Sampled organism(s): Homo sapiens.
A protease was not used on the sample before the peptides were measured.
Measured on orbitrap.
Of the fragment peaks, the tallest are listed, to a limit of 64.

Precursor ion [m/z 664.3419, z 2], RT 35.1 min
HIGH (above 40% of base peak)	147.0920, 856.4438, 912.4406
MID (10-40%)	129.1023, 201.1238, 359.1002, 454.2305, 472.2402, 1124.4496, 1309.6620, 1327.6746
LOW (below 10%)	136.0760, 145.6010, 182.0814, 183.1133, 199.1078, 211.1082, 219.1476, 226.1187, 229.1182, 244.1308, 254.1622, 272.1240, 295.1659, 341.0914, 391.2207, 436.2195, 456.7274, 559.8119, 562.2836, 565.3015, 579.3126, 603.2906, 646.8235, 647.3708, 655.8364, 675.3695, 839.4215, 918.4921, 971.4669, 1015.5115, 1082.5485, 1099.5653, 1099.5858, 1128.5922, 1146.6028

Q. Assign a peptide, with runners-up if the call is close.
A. EVKDPRHGNLY - 0.99

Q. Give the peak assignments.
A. 136.0760 is imm Y, 182.0814 is y(1), 201.1238 is a(2), 211.1082 is b(2)-H2O, 229.1182 is b(2), 244.1308 is internal-KD, 254.1622 is internal-PR, 295.1659 is y(2), 391.2207 is internal-PRH, 454.2305 is b(4)-H2O, 472.2402 is b(4), 562.2836 is internal-PRHGN, 603.2906 is y(5), 675.3695 is internal-PRHGNL, 839.4215 is y(7)-NH3, 856.4438 is y(7), 971.4669 is y(8), 1015.5115 is b(9)-H2O, 1082.5485 is y(9)-NH3, 1099.5653 is y(9), 1128.5922 is b(10)-H2O, 1146.6028 is b(10), 1327.6746 is precursor

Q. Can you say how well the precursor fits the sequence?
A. +0.9 ppm, based on a calculated m/z of 664.3413.

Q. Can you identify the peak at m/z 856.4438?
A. That peak, m/z 856.4438, is y(7): the last 7 residues (PRHGNLY), charge 1+.